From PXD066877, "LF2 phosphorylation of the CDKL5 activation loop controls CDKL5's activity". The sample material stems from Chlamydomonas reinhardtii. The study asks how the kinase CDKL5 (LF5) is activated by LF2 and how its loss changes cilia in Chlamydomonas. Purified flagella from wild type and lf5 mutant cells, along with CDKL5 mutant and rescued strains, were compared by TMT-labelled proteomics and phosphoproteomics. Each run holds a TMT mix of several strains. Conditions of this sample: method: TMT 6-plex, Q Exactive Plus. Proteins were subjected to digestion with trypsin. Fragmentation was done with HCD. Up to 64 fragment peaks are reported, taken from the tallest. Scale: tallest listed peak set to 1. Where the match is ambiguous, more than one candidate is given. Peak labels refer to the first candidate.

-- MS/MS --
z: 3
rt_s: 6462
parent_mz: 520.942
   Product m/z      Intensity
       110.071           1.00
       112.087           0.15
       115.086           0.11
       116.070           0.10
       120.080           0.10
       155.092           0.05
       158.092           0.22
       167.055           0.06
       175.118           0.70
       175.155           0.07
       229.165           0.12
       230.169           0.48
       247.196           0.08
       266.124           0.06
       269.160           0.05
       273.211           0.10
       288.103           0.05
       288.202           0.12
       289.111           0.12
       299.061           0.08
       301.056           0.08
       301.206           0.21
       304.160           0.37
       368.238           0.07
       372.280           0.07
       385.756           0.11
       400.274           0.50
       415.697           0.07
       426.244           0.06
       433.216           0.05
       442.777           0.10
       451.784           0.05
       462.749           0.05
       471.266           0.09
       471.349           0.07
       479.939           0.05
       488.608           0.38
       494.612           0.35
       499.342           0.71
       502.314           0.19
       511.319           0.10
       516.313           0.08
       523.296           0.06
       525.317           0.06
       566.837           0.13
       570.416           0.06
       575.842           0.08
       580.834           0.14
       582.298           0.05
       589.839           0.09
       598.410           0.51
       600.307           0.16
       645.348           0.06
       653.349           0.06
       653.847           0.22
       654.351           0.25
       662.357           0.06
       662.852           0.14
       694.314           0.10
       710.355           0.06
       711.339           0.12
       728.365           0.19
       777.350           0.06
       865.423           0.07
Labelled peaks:
H immonium: 110.071
b3: 499.342
y1: 175.118
b4: 598.410
b2: 400.274
whole tag: 230.169
y1-NH3: 158.092
b1: 301.206
y6-H3PO4: 728.365
y5-H3PO4: 600.307
R-NH3 immonium: 112.087
y2: 288.202
a1: 273.211
y4-H3PO4: 471.266
y7-H3PO4: 865.423
a3: 471.349
a2: 372.280
b5^2: 368.238
a4: 570.416
HQ internal: 266.124
y7-H3PO4^2: 433.216
Sequence: (+229.16)-AVVVHQENS(+79.97)LR [99%]
Theoretical neutral mass: 1559.8024 Da
Matched intensity: 54%
Bonds covered: 7 of 10
From protein: Serine/threonine-protein phosphatase (CHLRE_01g050850v5, A0A2K3E839)
Protein positions: 468-478
Residues whose order the peaks leave open: Q6-S9